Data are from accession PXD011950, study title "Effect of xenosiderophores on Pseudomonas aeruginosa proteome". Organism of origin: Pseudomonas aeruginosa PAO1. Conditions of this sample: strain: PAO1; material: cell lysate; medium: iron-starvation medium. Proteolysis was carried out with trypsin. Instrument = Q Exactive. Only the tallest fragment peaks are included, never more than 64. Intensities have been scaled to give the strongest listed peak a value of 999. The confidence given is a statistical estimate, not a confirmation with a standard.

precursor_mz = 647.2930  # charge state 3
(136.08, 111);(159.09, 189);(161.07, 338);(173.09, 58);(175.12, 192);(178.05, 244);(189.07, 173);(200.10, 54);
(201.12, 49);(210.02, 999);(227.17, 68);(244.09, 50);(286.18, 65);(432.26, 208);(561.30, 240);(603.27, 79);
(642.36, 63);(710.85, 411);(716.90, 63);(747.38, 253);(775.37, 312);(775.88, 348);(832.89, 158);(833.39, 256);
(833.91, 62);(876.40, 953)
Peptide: GMSDEEGRSPFWESLGR
How sure: 99%
Modifications: none
Backbone bonds with an ion: 8 of 16
Protein match: Arginine N-succinyltransferase subunit beta (aruG, P80358)
Protein's organism: Pseudomonas aeruginosa
Measured neutral mass: 1938.857 Da
Stretches of unproven order: G1-M2, E6-F11, S14-G16
Explained peaks:
Imm-W 159.09
a2+ 161.07
y1+ 175.12
b2+ 189.07
internal SL 201.12
y4+ 432.26
y5+ 561.30
y12++ 710.85
y6+ 747.38
y13++ 775.37
y13++ 13C 775.88
y14++ 832.89
y14++ 13C 833.39
y15++ 876.40